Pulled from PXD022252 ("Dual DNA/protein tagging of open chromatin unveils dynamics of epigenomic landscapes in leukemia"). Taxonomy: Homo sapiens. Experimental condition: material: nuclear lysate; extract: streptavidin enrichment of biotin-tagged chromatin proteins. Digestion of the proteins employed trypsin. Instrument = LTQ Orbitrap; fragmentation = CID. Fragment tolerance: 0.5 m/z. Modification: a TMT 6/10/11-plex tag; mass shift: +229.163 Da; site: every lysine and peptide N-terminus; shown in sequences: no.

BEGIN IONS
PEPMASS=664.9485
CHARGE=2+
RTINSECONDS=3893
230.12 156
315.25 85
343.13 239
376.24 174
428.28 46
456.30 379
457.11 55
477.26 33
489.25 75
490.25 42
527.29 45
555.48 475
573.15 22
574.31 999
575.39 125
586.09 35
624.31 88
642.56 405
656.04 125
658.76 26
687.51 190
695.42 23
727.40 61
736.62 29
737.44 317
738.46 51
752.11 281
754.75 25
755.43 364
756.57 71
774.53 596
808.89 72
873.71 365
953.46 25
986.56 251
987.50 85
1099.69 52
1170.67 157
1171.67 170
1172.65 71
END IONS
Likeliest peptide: LLVSLPTK (prob. 99%)
Mods: only the fixed ones
Precursor error: -1.5 ppm
Explained intensity: 81%
Bond coverage: 7 of 7
Organism: Homo sapiens
Order taken from the database: none
Fragment assignments: 574.31 (y3) | 774.53 (y5) | 555.48 (b3) | 642.56 (b4) | 456.30 (b2) | 873.71 (y6) | 755.43 (b5) | 737.44 (b5-H2O) | 986.56 (y7) | 343.13 (b1) | 687.51 (y4) | 376.24 (y1) | 575.39 (y3 13C) | 656.04 (prec-H2O^2) | 624.31 (b4-H2O) | 315.25 (a1) | 987.50 (y7 13C) | 727.40 (a5) | 457.11 (b2 13C) | 738.46 (b5-H2O 13C) | 428.28 (a2) | 527.29 (a3) | 477.26 (y2) | 953.46 (b7)